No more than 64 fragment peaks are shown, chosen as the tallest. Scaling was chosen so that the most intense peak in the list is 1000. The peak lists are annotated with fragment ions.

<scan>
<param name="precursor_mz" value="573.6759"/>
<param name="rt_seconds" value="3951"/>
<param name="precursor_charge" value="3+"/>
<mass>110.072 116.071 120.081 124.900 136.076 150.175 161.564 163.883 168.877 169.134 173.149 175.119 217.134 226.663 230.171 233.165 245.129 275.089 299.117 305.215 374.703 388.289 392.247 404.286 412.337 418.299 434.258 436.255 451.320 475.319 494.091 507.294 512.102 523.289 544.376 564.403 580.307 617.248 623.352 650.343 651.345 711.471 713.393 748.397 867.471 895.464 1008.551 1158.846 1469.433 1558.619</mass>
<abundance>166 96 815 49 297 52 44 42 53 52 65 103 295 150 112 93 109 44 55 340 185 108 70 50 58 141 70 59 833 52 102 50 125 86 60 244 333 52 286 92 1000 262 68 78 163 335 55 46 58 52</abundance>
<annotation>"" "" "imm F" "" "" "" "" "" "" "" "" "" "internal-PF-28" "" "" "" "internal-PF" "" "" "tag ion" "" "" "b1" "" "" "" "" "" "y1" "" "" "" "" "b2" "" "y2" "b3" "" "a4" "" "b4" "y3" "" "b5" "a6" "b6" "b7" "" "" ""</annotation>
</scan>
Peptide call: [TMTpro]-SMGAPFIFIK[TMTpro]
Assignment confidence: 99%
Competing matches: nothing close
Mass error: -1.6 ppm
Backbone bonds with an ion: 9 of 9
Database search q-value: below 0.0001
Source protein: Ribitol-5-phosphate xylosyltransferase 1 (RXYLT1, Q9Y2B1)
Protein positions: 378-387

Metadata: The sample was obtained from Homo sapiens. Sample details: strain: LNCaP; material: nuclear lysate. Proteins were proteolysed with trypsin. Run on Orbitrap Exploris 480, fragmented with HCD.